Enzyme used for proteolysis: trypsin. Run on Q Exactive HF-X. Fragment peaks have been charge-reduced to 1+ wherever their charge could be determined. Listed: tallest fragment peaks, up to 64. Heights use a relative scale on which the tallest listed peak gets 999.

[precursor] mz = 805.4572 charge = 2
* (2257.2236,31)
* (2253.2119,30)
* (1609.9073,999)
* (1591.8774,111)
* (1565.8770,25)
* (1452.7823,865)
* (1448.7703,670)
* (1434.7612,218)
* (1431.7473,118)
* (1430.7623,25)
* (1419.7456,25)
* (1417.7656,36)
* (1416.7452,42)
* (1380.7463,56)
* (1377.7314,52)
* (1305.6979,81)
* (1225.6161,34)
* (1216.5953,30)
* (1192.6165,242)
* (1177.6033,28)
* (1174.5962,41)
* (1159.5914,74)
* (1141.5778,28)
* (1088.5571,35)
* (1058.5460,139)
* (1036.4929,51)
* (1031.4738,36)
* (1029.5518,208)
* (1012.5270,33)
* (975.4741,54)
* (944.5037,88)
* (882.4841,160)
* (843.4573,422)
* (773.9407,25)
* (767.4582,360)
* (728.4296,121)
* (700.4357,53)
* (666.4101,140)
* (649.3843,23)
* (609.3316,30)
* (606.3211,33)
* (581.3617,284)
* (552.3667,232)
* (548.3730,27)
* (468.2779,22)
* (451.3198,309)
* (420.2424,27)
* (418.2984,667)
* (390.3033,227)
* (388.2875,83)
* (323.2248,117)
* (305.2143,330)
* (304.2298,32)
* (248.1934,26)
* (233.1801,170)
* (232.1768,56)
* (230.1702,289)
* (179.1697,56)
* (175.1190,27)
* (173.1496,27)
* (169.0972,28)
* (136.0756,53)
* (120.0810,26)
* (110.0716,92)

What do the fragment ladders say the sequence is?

A neutral mass of 1608.900 Da follows from the precursor at m/z 805.4572 with charge 2+.

y series read C-terminus first; origin at water plus a proton (19.018):
y1 451.3198: +432.3020 = K(+304.21)
y2 552.3667: +101.0469 = T
y3 666.4101: +114.0434 = N
y4 767.4582: +101.0481 = T
y5 882.4841: +115.0259 = D
y6 1029.5518: +147.0677 = F
y7 1192.6165: +163.0647 = Y
Last y ion to MH+: 417.29 = L/I with the terminal +304.21

b ladder as read from the N-terminus, with a proton (1.007) as the base:
b1 418.2984: +417.2911 = L/I with the terminal +304.21
b2 581.3617: +163.0633 = Y
b3 728.4296: +147.0679 = F
b4 843.4573: +115.0277 = D
b5 944.5037: +101.0464 = T
b6 1058.5460: +114.0423 = N
b7 1159.5914: +101.0454 = T
From the final b ion to the whole peptide (MH+ minus water): 432.31 = K(+304.21)

This spectrum was matched to (+304.21)-LYFDTNTK(+304.21), which has a computed mass of 1608.901 Da. Note that the steps do not separate L from I.

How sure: confident
Peak labels: immonium F (120.0810), immonium Y (136.0756), whole tag (305.2143), a1 (390.3033), b1 (418.2984), y1 (451.3198), y2 (552.3667), b2 (581.3617), y3-NH3 (649.3843), y3 (666.4101), a3 (700.4357), b3 (728.4296), y4 (767.4582), b4 (843.4573), y5 (882.4841), b5 (944.5037), y6-NH3 (1012.5270), y6 (1029.5518), b6 (1058.5460), b7-H2O (1141.5778), b7 (1159.5914), y7-H2O (1174.5962), y7 (1192.6165), precursor (1609.9073)